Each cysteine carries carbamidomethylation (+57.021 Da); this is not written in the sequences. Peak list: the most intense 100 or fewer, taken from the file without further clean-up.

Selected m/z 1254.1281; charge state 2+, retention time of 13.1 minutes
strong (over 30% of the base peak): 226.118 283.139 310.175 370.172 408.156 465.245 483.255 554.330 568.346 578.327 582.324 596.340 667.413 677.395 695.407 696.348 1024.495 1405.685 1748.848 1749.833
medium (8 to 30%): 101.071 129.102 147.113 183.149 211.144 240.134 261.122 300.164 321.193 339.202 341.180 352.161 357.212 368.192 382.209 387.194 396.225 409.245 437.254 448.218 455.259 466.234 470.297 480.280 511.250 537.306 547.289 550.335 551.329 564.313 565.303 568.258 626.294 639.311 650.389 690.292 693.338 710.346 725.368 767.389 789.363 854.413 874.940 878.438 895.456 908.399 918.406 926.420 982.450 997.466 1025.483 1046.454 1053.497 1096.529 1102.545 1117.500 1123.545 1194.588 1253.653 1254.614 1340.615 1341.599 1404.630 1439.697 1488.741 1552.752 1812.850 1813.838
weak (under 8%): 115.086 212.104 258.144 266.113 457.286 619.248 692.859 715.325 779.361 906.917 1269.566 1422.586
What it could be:
* LPQGSLVPYM[Oxidation]PNAVEQASEAVYK, secure, 99%
Formula: C112H175N27O36S; Monoisotopic mass: 2506.2414 Da; Error: +0.1 ppm; Bond coverage: 18 of 22; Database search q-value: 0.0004; Measured neutral mass: 2506.242 Da
Matched peaks: 147.113: y1, 310.175: y2, 409.245: y3, 480.280: y4, 696.348: y6, 767.389: y7, 895.456: y8, 1024.495: y9, 1123.545: y10, 1194.588: y11, 1405.685: y13, 1552.752: y14, 1812.850: y16, 906.917: y16²⁺, 211.144: b2, 339.202: b3, 396.225: b4, 483.255: b5, 596.340: b6, 695.407: b7, 1102.545: b10, 129.102: y1-H2O, 878.438: y8-NH3, 1748.848: y16-CH4SO, 321.193: b3-H2O, 465.245: b5-H2O, 466.234: b5-NH3, 578.327: b6-H2O, 677.395: b7-H2O, 183.149: a2, 455.259: a5, 568.346: a6, 667.413: a7, 240.134: GSL-H2O internal, 258.144: GSL internal, 283.139: PQG internal, 357.212: GSLV internal, 370.172: PQGS internal, 382.209: PNAV internal, 408.156: PYM[Oxidation] internal, 511.250: PNAVE internal, 582.324: PQGSLV internal, 639.311: PNAVEQ internal, 690.292: PYM[Oxidation]PNA internal, 101.071: imm(Q), 1813.838: y16 13C

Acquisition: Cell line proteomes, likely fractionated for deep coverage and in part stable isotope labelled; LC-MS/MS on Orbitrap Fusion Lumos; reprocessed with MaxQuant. enzyme=trypsin. Spectra from Orbitrap Fusion Lumos.